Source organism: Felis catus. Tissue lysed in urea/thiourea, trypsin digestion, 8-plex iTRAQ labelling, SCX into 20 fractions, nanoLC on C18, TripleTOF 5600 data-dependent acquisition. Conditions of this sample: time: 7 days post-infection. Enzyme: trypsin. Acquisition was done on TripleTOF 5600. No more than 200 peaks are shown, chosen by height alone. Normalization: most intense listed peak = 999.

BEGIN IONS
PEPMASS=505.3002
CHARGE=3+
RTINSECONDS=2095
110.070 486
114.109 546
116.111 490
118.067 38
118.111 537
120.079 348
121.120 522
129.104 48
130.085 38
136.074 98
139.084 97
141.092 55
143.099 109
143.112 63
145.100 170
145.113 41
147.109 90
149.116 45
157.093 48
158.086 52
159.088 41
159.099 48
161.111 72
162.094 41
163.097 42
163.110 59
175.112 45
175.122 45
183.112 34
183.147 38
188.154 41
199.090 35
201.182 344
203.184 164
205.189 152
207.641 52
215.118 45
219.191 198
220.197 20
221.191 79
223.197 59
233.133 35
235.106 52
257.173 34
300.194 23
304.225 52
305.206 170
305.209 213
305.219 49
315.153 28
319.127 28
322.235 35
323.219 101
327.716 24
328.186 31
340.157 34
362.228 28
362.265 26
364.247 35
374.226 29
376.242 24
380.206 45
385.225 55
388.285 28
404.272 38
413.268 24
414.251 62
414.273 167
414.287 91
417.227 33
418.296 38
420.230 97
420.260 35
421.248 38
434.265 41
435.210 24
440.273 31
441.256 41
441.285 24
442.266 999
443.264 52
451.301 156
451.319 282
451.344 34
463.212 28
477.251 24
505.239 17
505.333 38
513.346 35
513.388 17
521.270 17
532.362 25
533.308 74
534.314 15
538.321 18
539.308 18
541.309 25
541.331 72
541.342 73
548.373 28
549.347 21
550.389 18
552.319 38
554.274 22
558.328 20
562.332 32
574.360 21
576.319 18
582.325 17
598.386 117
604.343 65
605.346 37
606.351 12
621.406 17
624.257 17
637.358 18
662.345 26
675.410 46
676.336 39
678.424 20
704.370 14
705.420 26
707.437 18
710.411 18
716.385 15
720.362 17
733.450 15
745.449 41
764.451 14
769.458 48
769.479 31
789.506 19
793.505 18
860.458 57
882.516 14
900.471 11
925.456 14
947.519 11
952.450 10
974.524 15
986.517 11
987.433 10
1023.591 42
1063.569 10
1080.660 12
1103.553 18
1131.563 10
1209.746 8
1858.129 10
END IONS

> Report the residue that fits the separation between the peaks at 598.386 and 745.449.
Spacing 147.063 -> phenylalanine (F), residue mass 147.068.

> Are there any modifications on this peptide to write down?
Yes. Modification(s): an iTRAQ 8-plex tag on the N-terminus and an iTRAQ 8-plex tag on K7.

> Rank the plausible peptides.
[iTRAQ8plex]-HVIDFFK[iTRAQ8plex]
Confidence: very high, 99%

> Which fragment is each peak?
immonium H = 110.07 | reporter ion = 114.11 | reporter ion = 116.11 | reporter ion = 118.11 | reporter ion = 121.12 | b3²⁺ = 327.72 | VID internal = 328.19 | b4²⁺ = 385.23 | a1 = 414.27 | b1 = 442.27 | y1 = 451.32 | a2 = 513.35 | b2 = 541.34 | y2 = 598.39 | y3 = 745.45 | b4 = 769.46 | b6 = 1063.57

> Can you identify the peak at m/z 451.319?
Assignment for m/z 451.319: y1, i.e. the last residue (K), charge 1+.